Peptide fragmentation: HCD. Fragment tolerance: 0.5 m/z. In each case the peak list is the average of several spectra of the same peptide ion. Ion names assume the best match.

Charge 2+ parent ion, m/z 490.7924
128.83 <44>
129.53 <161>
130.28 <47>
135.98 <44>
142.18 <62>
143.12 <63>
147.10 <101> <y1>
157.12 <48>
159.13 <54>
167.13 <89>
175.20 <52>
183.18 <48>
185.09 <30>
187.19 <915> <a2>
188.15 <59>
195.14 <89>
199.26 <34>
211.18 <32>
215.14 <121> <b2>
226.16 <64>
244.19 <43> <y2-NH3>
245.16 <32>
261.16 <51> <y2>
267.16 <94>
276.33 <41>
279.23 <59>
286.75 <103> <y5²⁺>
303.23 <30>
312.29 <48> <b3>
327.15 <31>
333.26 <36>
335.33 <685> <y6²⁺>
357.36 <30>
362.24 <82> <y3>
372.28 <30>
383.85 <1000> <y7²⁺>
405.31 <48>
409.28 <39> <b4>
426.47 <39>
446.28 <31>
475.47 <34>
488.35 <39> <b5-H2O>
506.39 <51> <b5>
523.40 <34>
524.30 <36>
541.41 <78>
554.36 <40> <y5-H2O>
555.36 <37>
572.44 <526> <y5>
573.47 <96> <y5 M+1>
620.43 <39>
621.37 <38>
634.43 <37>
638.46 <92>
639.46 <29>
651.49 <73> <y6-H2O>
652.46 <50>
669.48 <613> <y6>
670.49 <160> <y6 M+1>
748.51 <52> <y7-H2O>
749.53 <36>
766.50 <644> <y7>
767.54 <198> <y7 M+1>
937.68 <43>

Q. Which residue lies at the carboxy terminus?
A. Lysine [K].

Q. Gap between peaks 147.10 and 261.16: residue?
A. Difference 114.06, in line with asparagine (N) (residue mass 114.04).

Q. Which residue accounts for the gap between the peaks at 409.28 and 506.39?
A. Between the peaks lies a gap of 97.11, matching proline (P), for which the residue mass is 97.05.

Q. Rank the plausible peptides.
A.
1) TIPPPLTNK (prob. 0.99)

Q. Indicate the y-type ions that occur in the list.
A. y1, y2, y3, y5, y6 and y7.

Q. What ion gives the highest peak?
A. The signal at m/z 383.85 corresponds to y7²⁺, namely the last 7 residues (PPPLTNK), charge 2+.